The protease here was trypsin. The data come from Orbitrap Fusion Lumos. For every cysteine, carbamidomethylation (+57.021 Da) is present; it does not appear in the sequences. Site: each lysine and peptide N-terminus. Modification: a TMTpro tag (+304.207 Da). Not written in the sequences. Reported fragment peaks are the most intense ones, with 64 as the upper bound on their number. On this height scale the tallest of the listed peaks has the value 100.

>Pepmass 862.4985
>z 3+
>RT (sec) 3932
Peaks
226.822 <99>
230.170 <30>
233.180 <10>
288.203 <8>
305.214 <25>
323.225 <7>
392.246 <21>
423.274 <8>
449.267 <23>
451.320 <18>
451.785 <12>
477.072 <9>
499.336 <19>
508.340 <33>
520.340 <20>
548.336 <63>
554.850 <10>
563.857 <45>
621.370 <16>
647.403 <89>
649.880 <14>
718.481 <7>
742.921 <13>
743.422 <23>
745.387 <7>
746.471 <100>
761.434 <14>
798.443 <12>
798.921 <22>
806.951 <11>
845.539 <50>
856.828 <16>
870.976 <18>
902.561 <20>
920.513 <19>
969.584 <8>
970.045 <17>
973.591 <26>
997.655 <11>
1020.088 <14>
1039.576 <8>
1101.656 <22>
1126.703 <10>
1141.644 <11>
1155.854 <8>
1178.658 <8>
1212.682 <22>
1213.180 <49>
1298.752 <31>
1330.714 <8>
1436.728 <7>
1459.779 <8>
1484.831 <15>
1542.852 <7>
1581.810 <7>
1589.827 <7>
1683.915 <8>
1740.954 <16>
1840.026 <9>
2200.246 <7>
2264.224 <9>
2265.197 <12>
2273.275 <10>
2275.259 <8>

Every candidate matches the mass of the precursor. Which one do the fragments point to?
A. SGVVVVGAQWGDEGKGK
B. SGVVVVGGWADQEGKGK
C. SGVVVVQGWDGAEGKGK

The answer is A. The counts of b and y ions that match are 29 for A, 21 for B and 21 for C.

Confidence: confident, 99%
Matched peaks:
451.320,y_1
508.340,y_2
997.655,y_4
499.336,y_4^2
1126.703,y_5
563.857,y_5^2
621.370,y_6^2
1298.752,y_7
649.880,y_7^2
1484.831,y_8
742.921,y_8^2
806.951,y_9^2
1683.915,y_10
1740.954,y_11
870.976,y_11^2
1840.026,y_12
920.513,y_12^2
970.045,y_13^2
392.246,b_1
449.267,b_2
548.336,b_3
647.403,b_4
746.471,b_5
845.539,b_6
902.561,b_7
973.591,b_8
1101.656,b_9
1459.779,b_12
1039.576,b_15^2
554.850,y_5-H2O^2
798.443,y_9-NH3^2
520.340,a_3
718.481,a_5
856.828,p-NH3^3
305.214,tag ion
743.422,y_8^2 isotope